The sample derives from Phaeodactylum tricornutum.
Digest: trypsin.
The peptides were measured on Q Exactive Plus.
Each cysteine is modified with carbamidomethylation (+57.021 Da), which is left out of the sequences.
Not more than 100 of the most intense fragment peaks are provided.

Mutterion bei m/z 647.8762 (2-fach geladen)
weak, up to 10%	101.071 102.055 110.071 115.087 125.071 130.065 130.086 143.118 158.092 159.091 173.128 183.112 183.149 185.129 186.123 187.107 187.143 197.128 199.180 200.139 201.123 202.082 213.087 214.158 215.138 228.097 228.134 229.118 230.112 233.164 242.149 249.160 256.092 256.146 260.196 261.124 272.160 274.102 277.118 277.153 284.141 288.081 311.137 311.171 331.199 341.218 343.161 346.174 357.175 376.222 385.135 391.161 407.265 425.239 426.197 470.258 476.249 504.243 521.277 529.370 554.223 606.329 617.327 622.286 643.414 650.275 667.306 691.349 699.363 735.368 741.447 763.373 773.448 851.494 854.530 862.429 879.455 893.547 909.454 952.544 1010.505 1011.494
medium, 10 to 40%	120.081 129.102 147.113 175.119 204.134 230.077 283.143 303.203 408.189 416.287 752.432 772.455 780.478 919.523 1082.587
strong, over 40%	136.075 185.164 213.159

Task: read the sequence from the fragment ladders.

The uncharged mass of the precursor at m/z 647.8762 (2+) is 1293.738 Da.

We read the y series from the C-terminus, starting from water plus a proton (19.018):
y1 147.113: +128.095 = K
y2 204.134: +57.021 = G
y3 303.203: +99.069 = V
y4 416.287: +113.084 = L/I
y5 529.370: +113.083 = L/I
y6 643.414: +114.044 = N
y7 772.455: +129.041 = E
y8 919.523: +147.068 = F
y9 1082.587: +163.064 = Y
Last y ion to MH+: 212.16 = a gap, perhaps L/I + V

b ions: N-terminus first, starting mass one proton (1.007):
b2 213.159: +212.152 = a gap, perhaps L/I + V
b3 376.222: +163.063 = Y
b ion 879.455: +503.233 = a gap, not read here

The steps fix <gap 212.152>YFENLLVGK, where a mass stands for residues that they leave open. Read L as L or I.

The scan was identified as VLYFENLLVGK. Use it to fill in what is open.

212.152: VL, 212.152 by calculation
Peptide mass: 1293.733 Da (calculated).

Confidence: secure
Peak assignments:
102.055: E immonium
120.081: F immonium
129.102: y1-18
130.086: y1-17
136.075: Y immonium
147.113: y1
185.164: a2
186.123: y2-18
187.107: y2-17
200.139: NL-28 internal
204.134: y2
213.159: b2
228.134: NL internal
249.160: LY-28 internal
277.118: FE internal
277.153: LY internal
283.143: YF-28 internal
303.203: y3
311.137: YF internal
341.218: NLL internal
357.175: ENL internal
376.222: b3
391.161: FEN internal
416.287: y4
470.258: ENLL internal
504.243: FENL internal
529.370: y5
554.223: YFEN internal
643.414: y6
772.455: y7
862.429: b7-17
879.455: b7
919.523: y8
1082.587: y9